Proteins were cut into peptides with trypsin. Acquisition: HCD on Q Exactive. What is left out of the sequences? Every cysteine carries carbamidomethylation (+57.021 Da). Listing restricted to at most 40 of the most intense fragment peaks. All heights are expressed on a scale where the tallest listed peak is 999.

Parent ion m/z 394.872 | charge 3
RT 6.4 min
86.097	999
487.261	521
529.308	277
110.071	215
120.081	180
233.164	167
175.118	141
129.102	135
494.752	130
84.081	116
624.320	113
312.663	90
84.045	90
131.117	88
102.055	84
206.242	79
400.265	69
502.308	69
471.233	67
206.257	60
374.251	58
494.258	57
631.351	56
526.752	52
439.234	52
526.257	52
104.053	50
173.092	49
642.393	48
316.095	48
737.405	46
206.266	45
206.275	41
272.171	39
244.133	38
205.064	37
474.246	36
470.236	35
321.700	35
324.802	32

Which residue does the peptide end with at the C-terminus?
R, that is, arginine.

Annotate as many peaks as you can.
* 175.118 = y1
* 487.261 = y4
* 244.133 = y4²⁺
* 624.320 = y5
* 312.663 = y5²⁺
* 737.405 = y6
* 471.233 = y8²⁺
* 470.236 = y4-NH3
* 439.234 = y8-CH4SO²⁺
* 526.257 = y9-H2O²⁺
* 526.752 = y9-NH3²⁺
* 205.064 = GM(ox) internal
* 84.045 = imm(Q-NH3)
* 86.097 = imm(L/I)
* 104.053 = imm(M)
* 110.071 = imm(H)

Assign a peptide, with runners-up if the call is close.
IQGM(ox)LHPNTR - almost certain, 99%

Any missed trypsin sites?
It has none.

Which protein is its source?
Laminin subunit beta-2 (Lamb2, Q61292), residues 667 to 676.

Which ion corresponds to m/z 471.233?
What appears at m/z 471.233 is y8²⁺, namely the last 8 residues (GMLHPNTR), charge 2+.